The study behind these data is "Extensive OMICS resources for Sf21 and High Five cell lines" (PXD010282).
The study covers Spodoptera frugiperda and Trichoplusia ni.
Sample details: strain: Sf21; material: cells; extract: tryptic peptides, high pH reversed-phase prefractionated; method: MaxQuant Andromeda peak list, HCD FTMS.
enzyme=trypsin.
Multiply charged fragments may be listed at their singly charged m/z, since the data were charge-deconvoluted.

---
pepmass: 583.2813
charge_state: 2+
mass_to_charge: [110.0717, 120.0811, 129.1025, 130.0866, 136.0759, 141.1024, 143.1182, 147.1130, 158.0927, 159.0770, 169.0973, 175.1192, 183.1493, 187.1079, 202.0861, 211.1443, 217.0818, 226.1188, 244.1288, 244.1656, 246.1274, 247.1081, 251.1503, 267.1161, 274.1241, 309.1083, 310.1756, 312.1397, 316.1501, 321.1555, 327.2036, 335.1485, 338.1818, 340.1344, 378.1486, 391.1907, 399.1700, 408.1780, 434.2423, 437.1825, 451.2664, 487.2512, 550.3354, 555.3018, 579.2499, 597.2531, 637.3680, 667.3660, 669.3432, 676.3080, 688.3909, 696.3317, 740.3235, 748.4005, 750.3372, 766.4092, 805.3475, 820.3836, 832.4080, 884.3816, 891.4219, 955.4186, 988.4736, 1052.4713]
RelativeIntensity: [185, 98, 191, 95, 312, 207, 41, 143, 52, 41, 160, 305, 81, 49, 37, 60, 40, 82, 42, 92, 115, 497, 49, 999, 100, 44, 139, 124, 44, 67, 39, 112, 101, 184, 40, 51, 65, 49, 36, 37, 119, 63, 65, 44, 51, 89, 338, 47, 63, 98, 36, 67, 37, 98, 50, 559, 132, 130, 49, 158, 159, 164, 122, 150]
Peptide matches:
1. IPAGSFSDM(+15.99)PK (0.90)
Elemental formula: C51H80N12O17S; Calculated mass: 1164.5485 Da; Precursor mass error: -0.4 ppm; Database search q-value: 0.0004; Neutral mass: 1164.548 Da
Peak identities: {"120.0811": "imm(F)", "129.1025": "y1-H2O+", "130.0866": "y1-NH3+", "147.1130": "y1+", "183.1493": "a2+", "211.1443": "b2+", "244.1656": "y2+", "327.2036": "y3-CH4SO+", "740.3235": "y6+", "820.3836": "y8-CH4SO+", "884.3816": "y8+", "891.4219": "y9-CH4SO+", "955.4186": "y9+", "988.4736": "y10-CH4SO+", "1052.4713": "y10+"}